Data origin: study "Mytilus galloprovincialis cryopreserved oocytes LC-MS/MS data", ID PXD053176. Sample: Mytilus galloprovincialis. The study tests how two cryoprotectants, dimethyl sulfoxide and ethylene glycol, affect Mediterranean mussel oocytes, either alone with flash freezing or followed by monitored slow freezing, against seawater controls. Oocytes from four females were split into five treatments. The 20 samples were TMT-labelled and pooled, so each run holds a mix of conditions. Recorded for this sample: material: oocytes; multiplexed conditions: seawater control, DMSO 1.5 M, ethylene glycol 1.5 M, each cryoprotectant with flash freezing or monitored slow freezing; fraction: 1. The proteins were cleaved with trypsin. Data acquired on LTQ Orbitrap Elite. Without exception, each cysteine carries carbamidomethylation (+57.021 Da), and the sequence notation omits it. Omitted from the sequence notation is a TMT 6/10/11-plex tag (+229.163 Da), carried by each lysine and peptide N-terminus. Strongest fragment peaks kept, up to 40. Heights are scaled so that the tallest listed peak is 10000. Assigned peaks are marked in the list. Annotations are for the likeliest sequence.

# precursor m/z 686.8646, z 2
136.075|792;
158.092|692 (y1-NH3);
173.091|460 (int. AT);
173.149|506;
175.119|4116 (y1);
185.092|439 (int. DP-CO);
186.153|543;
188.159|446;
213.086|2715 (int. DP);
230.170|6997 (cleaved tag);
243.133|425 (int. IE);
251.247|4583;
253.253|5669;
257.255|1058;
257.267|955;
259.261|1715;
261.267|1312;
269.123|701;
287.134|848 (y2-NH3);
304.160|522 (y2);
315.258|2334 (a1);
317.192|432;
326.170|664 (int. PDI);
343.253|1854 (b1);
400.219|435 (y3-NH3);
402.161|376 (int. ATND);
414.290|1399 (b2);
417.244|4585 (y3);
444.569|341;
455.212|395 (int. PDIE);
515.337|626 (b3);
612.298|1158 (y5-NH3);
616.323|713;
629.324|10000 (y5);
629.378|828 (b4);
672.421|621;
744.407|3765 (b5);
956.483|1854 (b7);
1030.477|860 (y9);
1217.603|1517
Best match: IATNDPDIER - 99%
Theoretical neutral mass: 1371.7197 Da; Cleavages seen: 8 of 9; Protein: Microsomal glutathione S-transferase 1 (MGAL_10B077036, A0A8B6FGX3); Residues the ladder does not order: P6-D7